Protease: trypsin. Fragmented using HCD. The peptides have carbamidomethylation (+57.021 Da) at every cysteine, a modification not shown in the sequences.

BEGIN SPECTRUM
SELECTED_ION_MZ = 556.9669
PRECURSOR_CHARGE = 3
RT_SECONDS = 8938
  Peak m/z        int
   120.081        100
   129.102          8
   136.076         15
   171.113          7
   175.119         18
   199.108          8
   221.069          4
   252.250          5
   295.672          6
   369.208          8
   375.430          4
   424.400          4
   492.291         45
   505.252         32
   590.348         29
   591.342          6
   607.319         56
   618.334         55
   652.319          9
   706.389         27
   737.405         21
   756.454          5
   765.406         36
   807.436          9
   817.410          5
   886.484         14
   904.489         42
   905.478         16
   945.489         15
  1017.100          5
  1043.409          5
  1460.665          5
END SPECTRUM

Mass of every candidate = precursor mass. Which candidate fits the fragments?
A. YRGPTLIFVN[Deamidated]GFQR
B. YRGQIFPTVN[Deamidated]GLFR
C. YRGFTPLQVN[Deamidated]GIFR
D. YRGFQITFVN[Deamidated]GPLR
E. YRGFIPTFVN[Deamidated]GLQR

B fits best. Ion matches (b and y): 1 for A, 9 for B, 4 for C, 4 for D and 1 for E.

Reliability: secure
Labelled peaks: 120.081 Imm-F | 136.076 Imm-Y | 171.113 internal-GL | 175.119 y1 | 199.108 internal-PT | 492.291 y4 | 505.252 b4 | 607.319 y5 | 618.334 b5 | 706.389 y6 | 737.405 a6 | 765.406 b6 | 807.436 y7 | 886.484 y8-H2O | 904.489 y8 | 945.489 b8-H2O